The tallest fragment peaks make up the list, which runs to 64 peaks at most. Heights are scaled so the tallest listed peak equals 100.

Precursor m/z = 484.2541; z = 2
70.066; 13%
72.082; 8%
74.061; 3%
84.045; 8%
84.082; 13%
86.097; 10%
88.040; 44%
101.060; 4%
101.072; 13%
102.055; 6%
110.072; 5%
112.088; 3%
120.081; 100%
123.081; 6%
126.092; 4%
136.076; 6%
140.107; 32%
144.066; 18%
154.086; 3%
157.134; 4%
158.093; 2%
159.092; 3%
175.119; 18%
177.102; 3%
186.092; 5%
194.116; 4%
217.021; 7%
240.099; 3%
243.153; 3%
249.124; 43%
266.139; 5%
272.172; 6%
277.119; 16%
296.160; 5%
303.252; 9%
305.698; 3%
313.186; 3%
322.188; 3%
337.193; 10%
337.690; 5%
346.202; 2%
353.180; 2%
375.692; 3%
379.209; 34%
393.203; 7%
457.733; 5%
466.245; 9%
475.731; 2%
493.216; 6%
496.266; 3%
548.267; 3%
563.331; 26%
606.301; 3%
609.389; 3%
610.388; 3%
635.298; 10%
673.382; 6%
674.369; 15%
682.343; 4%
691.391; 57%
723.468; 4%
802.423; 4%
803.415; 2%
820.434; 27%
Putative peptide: FEQK[Propionyl]GFR
How sure: 0.90
Mods: propionylation on K4
Precursor error: +1.4 ppm
Intensity explained: 54%
Neutral mass: 966.494 Da
Order taken from the database: none
Explained peaks:
70.066; 13% = ?
72.082; 8% = ?
74.061; 3% = ?
84.045; 8% = imm. E-H2O
84.082; 13% = ?
86.097; 10% = ?
88.040; 44% = ?
101.060; 4% = ?
101.072; 13% = imm. Q
102.055; 6% = imm. E
110.072; 5% = ?
112.088; 3% = imm. R-NH3
120.081; 100% = imm. F
123.081; 6% = ?
126.092; 4% = ?
136.076; 6% = ?
140.107; 32% = ?
144.066; 18% = ?
154.086; 3% = ?
157.134; 4% = ?
158.093; 2% = y1-NH3
159.092; 3% = ?
175.119; 18% = y1
177.102; 3% = ?
186.092; 5% = ?
194.116; 4% = ?
217.021; 7% = ?
240.099; 3% = ?
243.153; 3% = ?
249.124; 43% = a2
266.139; 5% = ?
272.172; 6% = ?
277.119; 16% = b2
296.160; 5% = ?
303.252; 9% = ?
305.698; 3% = ?
313.186; 3% = internal-QK[Propionyl]
322.188; 3% = y2
337.193; 10% = ?
337.690; 5% = ?
346.202; 2% = y5(2+)
353.180; 2% = ?
375.692; 3% = ?
379.209; 34% = y3
393.203; 7% = ?
457.733; 5% = ?
466.245; 9% = ?
475.731; 2% = ?
493.216; 6% = ?
496.266; 3% = ?
548.267; 3% = ?
563.331; 26% = y4
606.301; 3% = ?
609.389; 3% = ?
610.388; 3% = ?
635.298; 10% = ?
673.382; 6% = ?
674.369; 15% = y5-NH3
682.343; 4% = ?
691.391; 57% = y5
723.468; 4% = ?
802.423; 4% = y6-H2O
803.415; 2% = ?
820.434; 27% = y6

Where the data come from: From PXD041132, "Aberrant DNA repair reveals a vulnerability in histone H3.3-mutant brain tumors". The sample material stems from Homo sapiens. Proteins were cut into peptides with trypsin. Acquisition: HCD on Q Exactive HF.